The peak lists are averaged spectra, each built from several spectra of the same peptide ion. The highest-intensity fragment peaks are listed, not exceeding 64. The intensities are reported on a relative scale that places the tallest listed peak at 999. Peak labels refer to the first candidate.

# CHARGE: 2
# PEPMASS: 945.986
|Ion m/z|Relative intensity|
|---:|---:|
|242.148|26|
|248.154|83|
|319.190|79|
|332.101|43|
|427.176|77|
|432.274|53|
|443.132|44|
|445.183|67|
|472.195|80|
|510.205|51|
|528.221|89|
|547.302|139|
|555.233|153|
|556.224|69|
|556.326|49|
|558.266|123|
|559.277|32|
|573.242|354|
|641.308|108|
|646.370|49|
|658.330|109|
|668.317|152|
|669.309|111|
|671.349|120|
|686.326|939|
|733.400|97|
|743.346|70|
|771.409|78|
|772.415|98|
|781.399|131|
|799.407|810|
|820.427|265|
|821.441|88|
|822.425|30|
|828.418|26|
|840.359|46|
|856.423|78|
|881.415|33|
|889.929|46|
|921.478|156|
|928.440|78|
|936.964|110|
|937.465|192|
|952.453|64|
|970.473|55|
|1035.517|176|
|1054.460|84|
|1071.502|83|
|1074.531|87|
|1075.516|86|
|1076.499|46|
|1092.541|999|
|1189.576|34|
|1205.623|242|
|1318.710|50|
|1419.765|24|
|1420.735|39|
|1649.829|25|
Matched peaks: {"y2 +TK": 248.154, "y3 +A": 319.190, "y4 +I": 432.274, "y5 +D": 547.302, "y6 +V": 646.370, "y7 +S": 733.400, "y8 +S": 820.427, "y9 +T": 921.478, "y10 +N": 1035.517, "y11 +G": 1092.541, "y12 +I": 1205.623, "y13 +L": 1318.710, "y14 +T": 1419.765, "y16 +DD": 1649.829, "b2 +IQ": 242.148, "b4 +DD": 472.195, "b5 +T": 573.242, "b6 +L": 686.326, "b7 +I": 799.407, "b8 +G": 856.423, "b9 +N": 970.473, "b10 +T": 1071.502, "y11-H2O": 1074.531, "y11-NH3": 1075.516, "b5-H2O": 555.233, "b5-NH3": 556.224, "b6-H2O": 668.317, "b6-NH3": 669.309, "b7-H2O": 781.399, "b9-H2O": 952.453, "a6": 658.330, "a7": 771.409, "parent-H2O 2+": 936.964, "parent-NH3 2+": 937.465, "internal-DDT": 332.101, "internal-DDTL": 445.183, "y8 M+1": 821.441}
Candidate sequences:
#1 IQDDTLIGNTSSVDIATK, 99%
Cleavages seen: 14 of 17

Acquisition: The sample material stems from Zea mays. Fragmentation was carried out by CID.